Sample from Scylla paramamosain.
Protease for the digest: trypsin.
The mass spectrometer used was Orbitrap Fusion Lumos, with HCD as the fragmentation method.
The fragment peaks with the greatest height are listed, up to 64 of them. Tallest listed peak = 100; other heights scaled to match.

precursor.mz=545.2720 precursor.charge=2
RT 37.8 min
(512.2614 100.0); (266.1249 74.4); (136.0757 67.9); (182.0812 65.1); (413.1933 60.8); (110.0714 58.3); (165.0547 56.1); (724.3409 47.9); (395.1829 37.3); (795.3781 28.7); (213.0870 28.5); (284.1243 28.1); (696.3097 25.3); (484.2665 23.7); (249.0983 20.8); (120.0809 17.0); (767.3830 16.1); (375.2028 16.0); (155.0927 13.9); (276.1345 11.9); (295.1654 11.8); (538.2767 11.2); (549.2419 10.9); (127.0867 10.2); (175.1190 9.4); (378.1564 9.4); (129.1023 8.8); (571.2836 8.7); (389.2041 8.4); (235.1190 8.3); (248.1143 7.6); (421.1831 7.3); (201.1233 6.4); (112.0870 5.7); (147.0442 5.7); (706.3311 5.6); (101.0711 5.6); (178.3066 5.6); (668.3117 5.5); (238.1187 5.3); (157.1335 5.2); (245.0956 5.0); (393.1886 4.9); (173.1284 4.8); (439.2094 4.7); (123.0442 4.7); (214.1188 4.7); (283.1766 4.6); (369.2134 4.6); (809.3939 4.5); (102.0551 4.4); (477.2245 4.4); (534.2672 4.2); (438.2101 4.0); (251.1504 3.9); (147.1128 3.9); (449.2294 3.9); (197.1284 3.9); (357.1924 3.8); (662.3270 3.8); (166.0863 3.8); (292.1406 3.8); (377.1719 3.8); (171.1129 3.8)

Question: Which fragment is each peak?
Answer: [(101.07, "imm Q"), (110.07, "imm H"), (120.08, "imm F"), (136.08, "imm Y"), (182.08, "y1"), (197.13, "VP internal"), (213.09, "PD internal"), (248.11, "b2-H2O"), (249.10, "b2-NH3"), (266.12, "b2"), (276.13, "QF internal"), (284.12, "PDA internal"), (295.17, "y2"), (375.20, "QFV internal"), (395.18, "b3-H2O"), (413.19, "b3"), (484.27, "a4"), (512.26, "b4"), (706.33, "b6-H2O"), (724.34, "b6"), (767.38, "a7"), (795.38, "b7")]

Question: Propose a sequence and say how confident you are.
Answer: HQFVPDALY
Certainty: confident, 99%

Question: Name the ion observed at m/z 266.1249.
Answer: The peak at m/z 266.1249 comes from b2, that is, the first 2 residues (HQ), charge 1+.

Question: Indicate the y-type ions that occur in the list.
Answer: y1 and y2.

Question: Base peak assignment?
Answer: mz=512.2614; ion=b4; description=the first 4 residues (HQFV), charge 1+